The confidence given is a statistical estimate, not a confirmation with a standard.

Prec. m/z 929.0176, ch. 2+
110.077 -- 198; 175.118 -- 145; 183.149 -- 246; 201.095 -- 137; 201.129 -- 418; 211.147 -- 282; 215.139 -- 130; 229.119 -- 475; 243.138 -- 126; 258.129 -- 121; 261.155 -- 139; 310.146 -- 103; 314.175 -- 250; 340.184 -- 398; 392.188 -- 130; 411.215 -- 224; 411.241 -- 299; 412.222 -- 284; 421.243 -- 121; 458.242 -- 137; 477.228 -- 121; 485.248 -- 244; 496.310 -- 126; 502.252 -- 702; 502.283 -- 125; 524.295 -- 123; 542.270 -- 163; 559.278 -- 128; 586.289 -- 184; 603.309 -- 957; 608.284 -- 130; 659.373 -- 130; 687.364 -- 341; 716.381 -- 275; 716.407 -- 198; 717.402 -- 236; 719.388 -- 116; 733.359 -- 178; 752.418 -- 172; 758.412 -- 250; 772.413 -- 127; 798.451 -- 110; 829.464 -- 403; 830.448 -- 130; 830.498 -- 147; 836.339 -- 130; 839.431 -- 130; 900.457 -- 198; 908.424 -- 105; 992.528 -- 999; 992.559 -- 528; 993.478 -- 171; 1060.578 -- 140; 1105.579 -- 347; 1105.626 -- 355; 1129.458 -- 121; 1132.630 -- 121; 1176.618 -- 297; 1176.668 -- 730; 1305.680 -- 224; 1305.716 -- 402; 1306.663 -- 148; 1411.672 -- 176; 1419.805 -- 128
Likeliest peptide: EVLPLEAIYLITPTER
Conf.: very strong, 99%
Lower-ranked matches: none found
Elemental formula: C86H141N19O26 | Calculated monoisotopic mass: 1856.0295 Da | Mass error: -4.8 ppm | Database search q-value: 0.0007 | From protein: Syntaxin binding protein 1 (TASK_LOCUS7019, A0A0R3W9A6) | Position in protein: 99-114 | Neutral mass: 1856.021 Da | Order not fixed by the main ion series: E1-V2, P4-L5, P13-E15
Labelled peaks: {"y1+": 175.12, "b2+": 229.12, "internal PLE": 340.18, "b4-H2O+": 421.24, "y4+": 502.25, "y5-NH3+": 586.29, "y5+": 603.31, "y6+": 716.38, "b7+": 752.42, "y13++": 758.41, "y7+": 829.46, "y8+": 992.53, "y9+": 1105.63, "y10+": 1176.67, "y11+": 1305.72}

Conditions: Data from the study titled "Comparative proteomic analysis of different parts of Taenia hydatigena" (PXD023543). The sample was obtained from Taenia hydatigena. Digestion: trypsin. MS instrument: TripleTOF 5600.